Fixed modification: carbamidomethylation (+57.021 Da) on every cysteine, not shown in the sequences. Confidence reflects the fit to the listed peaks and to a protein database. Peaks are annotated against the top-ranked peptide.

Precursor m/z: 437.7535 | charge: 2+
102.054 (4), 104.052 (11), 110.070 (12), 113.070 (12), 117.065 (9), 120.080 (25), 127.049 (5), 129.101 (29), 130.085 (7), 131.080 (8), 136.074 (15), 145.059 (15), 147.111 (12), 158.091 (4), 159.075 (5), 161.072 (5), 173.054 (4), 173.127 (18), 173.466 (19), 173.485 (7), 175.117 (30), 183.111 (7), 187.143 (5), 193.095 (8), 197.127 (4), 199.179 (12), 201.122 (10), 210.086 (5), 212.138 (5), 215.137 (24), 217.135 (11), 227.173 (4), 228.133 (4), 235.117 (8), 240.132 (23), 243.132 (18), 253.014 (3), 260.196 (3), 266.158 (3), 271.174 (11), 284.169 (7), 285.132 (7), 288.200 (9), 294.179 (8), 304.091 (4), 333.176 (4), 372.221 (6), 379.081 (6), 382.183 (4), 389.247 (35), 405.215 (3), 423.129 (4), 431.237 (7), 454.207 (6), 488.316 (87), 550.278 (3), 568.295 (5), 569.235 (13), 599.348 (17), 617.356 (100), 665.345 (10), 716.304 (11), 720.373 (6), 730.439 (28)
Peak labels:
175.117	y1
288.200	y2
389.247	y3
488.316	y4
617.356	y5
730.439	y6
145.059	b2
158.091	y1-NH3
271.174	y2-NH3
372.221	y3-NH3
599.348	y5-H2O
127.049	b2-H2O
240.132	b3-H2O
117.065	a2
173.127	internal SL-CO
183.111	internal SL-H2O
187.143	internal TL-CO
197.127	internal TL-H2O
201.122	internal SL
215.137	internal TL
243.132	internal LE
102.054	Imm-E
Suggested sequence: GSLEVTLR [high]
Modified residues: none
Formula: C37H67N11O13
Mass error: +0.5 ppm
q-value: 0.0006
Source protein: Type I cytoskeletal 18 (ROHU_030168, A0A498L7I0)
Taxon: Labeo rohita
Neutral mass: 873.492 Da
Residues whose order the peaks leave open: G1-S2

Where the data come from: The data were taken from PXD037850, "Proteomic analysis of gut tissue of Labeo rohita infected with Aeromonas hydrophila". Source species: Labeo rohita. Experimental condition: material: intestine tissue; treatment: vehicle (PBS injection); time: 48 hours post infection. Cleavage enzyme: trypsin. Spectra from Orbitrap Fusion, fragmentation method HCD.